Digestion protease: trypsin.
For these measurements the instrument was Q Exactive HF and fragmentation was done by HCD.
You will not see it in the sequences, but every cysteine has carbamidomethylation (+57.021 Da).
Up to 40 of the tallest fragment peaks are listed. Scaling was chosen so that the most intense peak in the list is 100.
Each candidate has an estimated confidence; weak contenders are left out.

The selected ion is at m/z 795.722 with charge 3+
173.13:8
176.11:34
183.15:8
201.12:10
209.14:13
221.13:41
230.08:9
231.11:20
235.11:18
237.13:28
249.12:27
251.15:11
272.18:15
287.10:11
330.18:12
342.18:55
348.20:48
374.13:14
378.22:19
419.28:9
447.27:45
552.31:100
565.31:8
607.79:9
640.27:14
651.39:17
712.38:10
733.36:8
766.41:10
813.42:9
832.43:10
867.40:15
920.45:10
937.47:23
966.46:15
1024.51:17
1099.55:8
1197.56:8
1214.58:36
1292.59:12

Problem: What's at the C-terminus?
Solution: S (serine).

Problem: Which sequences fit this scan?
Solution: FTVNLHTNTADFSGNDVPLHVS (prob. 0.99)

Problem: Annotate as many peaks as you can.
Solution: 342.18 = y3 +HVS, 552.31 = y5 +PL, 651.39 = y6 +V, 766.41 = y7 +D, 937.47 = y9 +GN, 1024.51 = y10 +S, 249.12 = b2 +FT, 712.38 = b6, 813.42 = b7 +T, 1099.55 = b10 +NTA, 1214.58 = b11 +D, 607.79 = b11 2+, 920.45 = y9-NH3, 231.11 = b2-H2O, 330.18 = b3-H2O, 1197.56 = b11-NH3, 221.13 = a2, 173.13 = int. TV-CO, 201.12 = int. TV, 209.14 = int. HV-CO, 230.08 = int. ND, 235.11 = int. FS, 237.13 = int. HV, 251.15 = int. LH, 287.10 = int. GND, 348.20 = int. PLH, 374.13 = int. SGND, 447.27 = int. VPLH

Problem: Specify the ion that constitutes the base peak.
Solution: The peak at m/z 552.31 belongs to y5, i.e. the last 5 residues (PLHVS), charge 1+.

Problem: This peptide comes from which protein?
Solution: 32 kDa GBP (lec-2, Q20684, Caenorhabditis elegans), residues 1005 to 1026.